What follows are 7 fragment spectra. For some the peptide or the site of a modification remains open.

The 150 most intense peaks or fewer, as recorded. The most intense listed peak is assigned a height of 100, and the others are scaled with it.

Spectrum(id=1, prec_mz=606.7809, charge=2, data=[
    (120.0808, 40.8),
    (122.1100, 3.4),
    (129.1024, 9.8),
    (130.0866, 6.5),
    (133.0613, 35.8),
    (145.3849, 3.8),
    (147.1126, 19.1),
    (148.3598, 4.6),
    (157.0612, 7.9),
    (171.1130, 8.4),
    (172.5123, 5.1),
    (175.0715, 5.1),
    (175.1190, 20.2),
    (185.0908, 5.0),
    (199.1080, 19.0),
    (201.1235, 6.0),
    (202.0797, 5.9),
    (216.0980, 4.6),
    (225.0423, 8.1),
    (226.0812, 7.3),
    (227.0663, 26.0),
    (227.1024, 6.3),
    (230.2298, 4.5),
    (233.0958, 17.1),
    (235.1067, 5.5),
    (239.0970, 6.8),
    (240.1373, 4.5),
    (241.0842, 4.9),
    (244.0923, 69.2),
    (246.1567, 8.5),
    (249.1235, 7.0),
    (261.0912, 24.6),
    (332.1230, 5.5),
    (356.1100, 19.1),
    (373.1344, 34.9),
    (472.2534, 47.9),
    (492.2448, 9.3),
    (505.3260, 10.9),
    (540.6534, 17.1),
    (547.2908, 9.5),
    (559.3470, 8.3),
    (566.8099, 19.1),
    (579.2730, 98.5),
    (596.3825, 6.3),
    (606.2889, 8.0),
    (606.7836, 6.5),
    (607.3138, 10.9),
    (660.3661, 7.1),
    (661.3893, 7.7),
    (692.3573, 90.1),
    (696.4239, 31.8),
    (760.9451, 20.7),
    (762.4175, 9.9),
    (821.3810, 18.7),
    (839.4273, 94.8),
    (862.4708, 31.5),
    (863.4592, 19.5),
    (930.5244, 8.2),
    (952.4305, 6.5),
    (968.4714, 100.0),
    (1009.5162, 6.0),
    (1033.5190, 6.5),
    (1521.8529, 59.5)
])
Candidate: DQEFLSTTDR with an M+1 precursor
Confidence: near certain, 99%
Other possibilities: none found
Theoretical neutral mass: 1210.5466 Da
From protein: DNA primase (LOC113504498, A0A7E5WR47)
Precursor neutral mass: 1211.547 Da (M+1 peak)
Order not fixed by the main ion series: D1-Q2, T7-D9
Interpreted peaks: {"120.0808": "immonium F", "175.1190": "y1", "201.1235": "internal-LS", "216.0980": "a2", "226.0812": "b2-H2O", "227.0663": "b2-NH3", "244.0923": "b2", "356.1100": "b3-NH3", "373.1344": "b3", "492.2448": "y4", "579.2730": "y5", "692.3573": "y6", "839.4273": "y7", "968.4714": "y8"}

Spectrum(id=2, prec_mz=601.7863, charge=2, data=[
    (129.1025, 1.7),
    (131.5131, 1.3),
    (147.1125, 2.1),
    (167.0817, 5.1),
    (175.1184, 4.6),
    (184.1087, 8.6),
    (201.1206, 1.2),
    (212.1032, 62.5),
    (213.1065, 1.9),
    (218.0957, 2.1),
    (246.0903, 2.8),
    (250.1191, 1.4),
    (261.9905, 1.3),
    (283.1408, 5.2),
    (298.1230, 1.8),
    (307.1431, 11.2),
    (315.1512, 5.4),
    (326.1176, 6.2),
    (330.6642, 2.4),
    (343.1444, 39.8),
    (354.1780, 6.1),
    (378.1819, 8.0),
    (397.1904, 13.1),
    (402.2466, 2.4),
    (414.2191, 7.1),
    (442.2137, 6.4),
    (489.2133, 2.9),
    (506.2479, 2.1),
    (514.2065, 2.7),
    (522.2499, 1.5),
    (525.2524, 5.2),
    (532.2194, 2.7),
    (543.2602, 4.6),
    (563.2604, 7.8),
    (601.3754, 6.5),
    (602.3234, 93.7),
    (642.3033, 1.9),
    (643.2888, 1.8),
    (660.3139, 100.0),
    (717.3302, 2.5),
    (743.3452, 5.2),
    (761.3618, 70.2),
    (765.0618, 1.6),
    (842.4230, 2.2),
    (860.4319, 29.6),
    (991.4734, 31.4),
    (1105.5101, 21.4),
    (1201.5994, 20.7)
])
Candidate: PNMVTPGQAC[Carbamidomethyl]K
Confidence: near certain, 99%
Other possibilities: none found
Theoretical neutral mass: 1201.5584 Da
From protein: Fructose-bisphosphate aldolase (LOC113493218, A0A7E5VF44)
Precursor neutral mass: 1201.558 Da
Order not fixed by the main ion series: none
Interpreted peaks: {"129.1025": "y1-H2O", "147.1125": "y1", "184.1087": "a2", "212.1032": "b2", "213.1065": "b2 iso1", "218.0957": "internal-NM-CO", "246.0903": "internal-NM", "283.1408": "internal-PGQ", "307.1431": "y2", "315.1512": "a3", "326.1176": "b3-NH3", "330.6642": "y6++", "343.1444": "b3", "354.1780": "internal-PGQA", "378.1819": "y3", "414.2191": "a4", "442.2137": "b4", "489.2133": "y4-NH3", "506.2479": "y4", "514.2065": "internal-PGQAC[Carbamidomethyl]", "525.2524": "b5-H2O", "543.2602": "b5", "563.2604": "y5", "643.2888": "y6-NH3", "660.3139": "y6", "743.3452": "y7-H2O", "761.3618": "y7", "842.4230": "y8-H2O", "860.4319": "y8", "991.4734": "y9", "1105.5101": "y10"}

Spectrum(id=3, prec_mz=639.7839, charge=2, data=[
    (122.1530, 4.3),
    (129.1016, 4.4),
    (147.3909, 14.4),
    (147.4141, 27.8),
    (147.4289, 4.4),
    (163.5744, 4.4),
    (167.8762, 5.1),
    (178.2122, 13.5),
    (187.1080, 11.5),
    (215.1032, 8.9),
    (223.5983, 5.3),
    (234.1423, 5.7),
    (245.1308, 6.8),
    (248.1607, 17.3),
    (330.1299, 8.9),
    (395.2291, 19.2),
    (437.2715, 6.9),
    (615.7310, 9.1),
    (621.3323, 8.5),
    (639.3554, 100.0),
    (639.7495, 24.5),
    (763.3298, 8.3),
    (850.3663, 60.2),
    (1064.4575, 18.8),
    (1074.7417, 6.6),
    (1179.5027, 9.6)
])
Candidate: VDDVSW[Dioxidation]DASPR
Confidence: likely, 80%
Other possibilities: none found
Precursor neutral mass: 1277.553 Da
Interpreted peaks: {"187.1080": "a2", "215.1032": "b2", "330.1299": "b3", "763.3298": "y6", "850.3663": "y7", "1064.4575": "y9", "1179.5027": "y10"}

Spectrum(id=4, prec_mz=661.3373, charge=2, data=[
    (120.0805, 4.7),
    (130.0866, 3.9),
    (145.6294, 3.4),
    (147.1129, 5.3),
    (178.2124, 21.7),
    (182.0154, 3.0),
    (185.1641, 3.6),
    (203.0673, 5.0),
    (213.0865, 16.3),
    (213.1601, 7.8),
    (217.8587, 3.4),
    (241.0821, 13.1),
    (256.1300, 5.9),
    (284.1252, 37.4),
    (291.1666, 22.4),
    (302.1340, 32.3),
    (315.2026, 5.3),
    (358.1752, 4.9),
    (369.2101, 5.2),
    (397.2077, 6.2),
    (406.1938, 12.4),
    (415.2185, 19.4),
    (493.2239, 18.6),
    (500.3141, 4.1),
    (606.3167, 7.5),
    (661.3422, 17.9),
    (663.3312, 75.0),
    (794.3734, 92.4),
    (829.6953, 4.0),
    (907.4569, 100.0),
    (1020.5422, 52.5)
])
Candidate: N[Deamidated]SVLLMGLSDSGK
Confidence: near certain, 98%
Other possibilities: none found
Theoretical neutral mass: 1320.6595 Da
From protein: Signal recognition particle receptor subunit beta (LOC113498464, A0A7E5W0W9)
Precursor neutral mass: 1320.660 Da
Order not fixed by the main ion series: N1-S2, G7-L8, S11-G12
Interpreted peaks: {"130.0866": "y1-NH3", "147.1129": "y1", "185.1641": "internal-VL-CO", "203.0673": "b2", "213.1601": "internal-VL", "284.1252": "b3-H2O", "291.1666": "y3", "302.1340": "b3", "397.2077": "b4-H2O", "406.1938": "y4", "415.2185": "b4", "493.2239": "y5", "661.3422": "prec++", "663.3312": "y7", "794.3734": "y8", "907.4569": "y9", "1020.5422": "y10"}

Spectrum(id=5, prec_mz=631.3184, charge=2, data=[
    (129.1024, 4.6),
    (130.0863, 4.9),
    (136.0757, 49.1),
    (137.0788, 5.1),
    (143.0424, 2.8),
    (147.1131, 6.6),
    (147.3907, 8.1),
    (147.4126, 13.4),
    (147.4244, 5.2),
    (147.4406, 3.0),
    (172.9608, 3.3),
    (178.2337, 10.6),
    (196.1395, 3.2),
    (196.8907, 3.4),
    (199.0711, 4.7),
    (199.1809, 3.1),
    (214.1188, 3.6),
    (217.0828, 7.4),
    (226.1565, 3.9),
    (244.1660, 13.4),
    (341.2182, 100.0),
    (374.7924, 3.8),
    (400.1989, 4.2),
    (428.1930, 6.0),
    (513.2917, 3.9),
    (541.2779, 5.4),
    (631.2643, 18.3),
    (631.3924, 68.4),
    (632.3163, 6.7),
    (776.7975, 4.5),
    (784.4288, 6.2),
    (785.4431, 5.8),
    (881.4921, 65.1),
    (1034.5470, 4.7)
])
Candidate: ESYPSGWIPPK with an M+1 precursor
Confidence: near certain, 99%
Other possibilities: none found
Theoretical neutral mass: 1259.6186 Da
Precursor neutral mass: 1260.622 Da (M+1 peak)
Order not fixed by the main ion series: E1-S2, S5-I8
Interpreted peaks: {"129.1024": "y1-H2O", "130.0863": "y1-NH3", "136.0757": "immonium Y", "137.0788": "immonium Y iso1", "147.1131": "y1", "199.0711": "b2-H2O", "217.0828": "b2", "226.1565": "y2-H2O", "244.1660": "y2", "341.2182": "y3", "428.1930": "internal-PSGW", "541.2779": "internal-PSGWI", "784.4288": "y7", "881.4921": "y8"}

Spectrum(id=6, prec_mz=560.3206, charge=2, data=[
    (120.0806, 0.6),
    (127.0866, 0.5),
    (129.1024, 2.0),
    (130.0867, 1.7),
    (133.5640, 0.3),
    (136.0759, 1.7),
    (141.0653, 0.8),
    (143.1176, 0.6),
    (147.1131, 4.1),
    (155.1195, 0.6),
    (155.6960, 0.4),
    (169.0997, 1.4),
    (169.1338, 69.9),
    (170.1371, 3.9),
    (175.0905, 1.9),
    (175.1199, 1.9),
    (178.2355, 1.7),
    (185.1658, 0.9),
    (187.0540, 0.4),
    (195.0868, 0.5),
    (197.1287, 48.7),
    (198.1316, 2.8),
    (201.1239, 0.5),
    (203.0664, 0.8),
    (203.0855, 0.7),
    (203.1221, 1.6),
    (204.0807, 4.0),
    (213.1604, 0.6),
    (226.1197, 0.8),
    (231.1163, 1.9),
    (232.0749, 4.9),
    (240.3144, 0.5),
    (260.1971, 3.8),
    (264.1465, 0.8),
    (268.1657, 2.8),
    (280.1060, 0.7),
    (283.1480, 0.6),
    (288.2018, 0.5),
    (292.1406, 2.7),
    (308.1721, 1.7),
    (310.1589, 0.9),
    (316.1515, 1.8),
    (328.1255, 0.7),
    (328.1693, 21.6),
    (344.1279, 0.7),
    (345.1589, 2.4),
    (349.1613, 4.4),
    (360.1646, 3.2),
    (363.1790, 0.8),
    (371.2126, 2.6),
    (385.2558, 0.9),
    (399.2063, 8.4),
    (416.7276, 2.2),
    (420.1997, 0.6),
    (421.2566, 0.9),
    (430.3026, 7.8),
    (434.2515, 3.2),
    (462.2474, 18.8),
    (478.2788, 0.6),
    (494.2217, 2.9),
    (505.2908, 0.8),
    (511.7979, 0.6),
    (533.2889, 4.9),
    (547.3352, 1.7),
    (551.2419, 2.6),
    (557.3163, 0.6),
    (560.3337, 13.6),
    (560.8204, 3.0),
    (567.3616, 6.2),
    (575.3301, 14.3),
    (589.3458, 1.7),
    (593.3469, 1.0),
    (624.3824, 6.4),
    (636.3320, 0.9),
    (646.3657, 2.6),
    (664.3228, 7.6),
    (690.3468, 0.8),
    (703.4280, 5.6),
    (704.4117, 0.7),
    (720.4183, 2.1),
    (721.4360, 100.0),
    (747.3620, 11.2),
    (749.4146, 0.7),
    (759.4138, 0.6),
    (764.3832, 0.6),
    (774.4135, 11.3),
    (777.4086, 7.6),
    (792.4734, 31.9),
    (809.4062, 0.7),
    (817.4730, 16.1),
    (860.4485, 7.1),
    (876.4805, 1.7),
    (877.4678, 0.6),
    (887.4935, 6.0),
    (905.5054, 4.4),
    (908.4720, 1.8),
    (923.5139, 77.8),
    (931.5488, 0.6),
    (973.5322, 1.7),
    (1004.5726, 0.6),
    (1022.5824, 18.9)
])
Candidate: PVMAPGHGIIK
Confidence: near certain, 99%
Other possibilities: none found
Theoretical neutral mass: 1118.6270 Da
From protein: Dihydrolipoyllysine-residue succinyltransferase component of 2-oxoglutarate dehydrogenase complex, mitochondrial (LOC113492358, A0A7E5VBH2)
Precursor neutral mass: 1118.627 Da
Specificity: one end was not made by the enzyme
Order not fixed by the main ion series: none
Interpreted peaks: {"129.1024": "y1-H2O", "130.0867": "y1-NH3", "147.1131": "y1", "169.1338": "a2", "170.1371": "a2 iso1", "175.0905": "internal-MA-CO", "195.0868": "internal-GH", "197.1287": "b2", "198.1316": "b2 iso1", "203.0855": "internal-MA", "203.1221": "internal-VM-CO", "226.1197": "internal-APG", "231.1163": "internal-VM", "260.1971": "y2", "292.1406": "internal-PGH", "308.1721": "internal-HGI", "310.1589": "b3-H2O", "328.1693": "b3", "349.1613": "internal-PGHG", "363.1790": "internal-APGH", "371.2126": "a4", "399.2063": "b4", "421.2566": "internal-HGII", "430.3026": "y4", "462.2474": "internal-PGHGI", "511.7979": "y10++", "567.3616": "y5", "575.3301": "internal-PGHGII", "624.3824": "y6", "690.3468": "b7", "704.4117": "y7-NH3", "721.4360": "y7", "747.3620": "b8", "792.4734": "y8", "860.4485": "b9", "923.5139": "y9", "973.5322": "b10", "1022.5824": "y10"}

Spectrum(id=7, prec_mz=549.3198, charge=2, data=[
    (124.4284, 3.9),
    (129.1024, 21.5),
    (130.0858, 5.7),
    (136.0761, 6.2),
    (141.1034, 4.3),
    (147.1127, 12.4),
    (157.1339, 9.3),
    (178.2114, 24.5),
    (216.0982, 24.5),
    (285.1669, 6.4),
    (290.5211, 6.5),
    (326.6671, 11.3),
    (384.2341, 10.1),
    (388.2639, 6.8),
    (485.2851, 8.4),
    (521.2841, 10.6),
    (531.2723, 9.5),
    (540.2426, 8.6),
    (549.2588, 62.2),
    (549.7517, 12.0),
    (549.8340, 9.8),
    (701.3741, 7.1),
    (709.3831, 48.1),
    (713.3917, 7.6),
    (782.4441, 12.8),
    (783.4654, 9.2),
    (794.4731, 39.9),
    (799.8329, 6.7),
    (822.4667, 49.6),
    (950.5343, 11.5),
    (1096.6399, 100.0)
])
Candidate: RQVPPMLQK with an M+1 precursor
Confidence: near certain, 99%
Other possibilities: none found
Theoretical neutral mass: 1095.6223 Da
From protein: Phospholipid phosphatase 6 isoform X1 (LOC113492908, A0A7E5VDQ6)
Precursor neutral mass: 1096.625 Da (M+1 peak)
Order not fixed by the main ion series: R1-Q2, P4-M6
Interpreted peaks: {"129.1024": "y1-H2O", "130.0858": "y1-NH3", "147.1127": "y1", "285.1669": "b2", "384.2341": "b3", "709.3831": "b6", "713.3917": "y6", "794.4731": "a7", "822.4667": "b7", "950.5343": "b8"}

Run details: The study covers Spodoptera frugiperda and Trichoplusia ni. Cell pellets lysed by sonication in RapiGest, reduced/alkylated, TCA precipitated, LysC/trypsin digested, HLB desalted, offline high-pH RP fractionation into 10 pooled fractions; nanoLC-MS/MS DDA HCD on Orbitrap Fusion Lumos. Protease for the digest: trypsin. Fragment peaks have been charge-reduced to 1+ wherever their charge could be determined.